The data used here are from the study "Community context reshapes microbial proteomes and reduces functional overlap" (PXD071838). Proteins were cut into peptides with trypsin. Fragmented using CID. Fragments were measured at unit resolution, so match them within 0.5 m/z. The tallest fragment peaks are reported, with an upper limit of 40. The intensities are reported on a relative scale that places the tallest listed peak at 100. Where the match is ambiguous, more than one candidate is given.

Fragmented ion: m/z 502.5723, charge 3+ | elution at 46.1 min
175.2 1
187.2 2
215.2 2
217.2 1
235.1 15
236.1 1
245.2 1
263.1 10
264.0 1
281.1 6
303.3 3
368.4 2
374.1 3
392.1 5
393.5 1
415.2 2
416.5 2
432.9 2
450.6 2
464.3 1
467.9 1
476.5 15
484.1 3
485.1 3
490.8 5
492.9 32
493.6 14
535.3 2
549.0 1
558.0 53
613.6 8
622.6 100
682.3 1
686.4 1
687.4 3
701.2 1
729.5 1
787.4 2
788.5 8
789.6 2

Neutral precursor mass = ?
By the relation M = (m/z − 1.00728) × 3, M is 1504.695 Da.

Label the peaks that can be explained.
368.4 -> y6++; 432.9 -> y7++; 476.5 -> y8++; 558.0 -> y9++; 622.6 -> y10++; 263.1 -> b2; 392.1 -> b3; 374.1 -> b3-H2O; 235.1 -> a2

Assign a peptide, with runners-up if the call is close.
DFEYSEVHNIPR [secure, 99%]

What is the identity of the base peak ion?
The ion y10++ gives the peak at m/z 622.6; it corresponds to the last 10 residues (EYSEVHNIPR), charge 2+.

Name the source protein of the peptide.
Leucine--tRNA ligase (leuS, A0A1M6BID4, Butyrivibrio fibrisolvens), residues 347 to 358.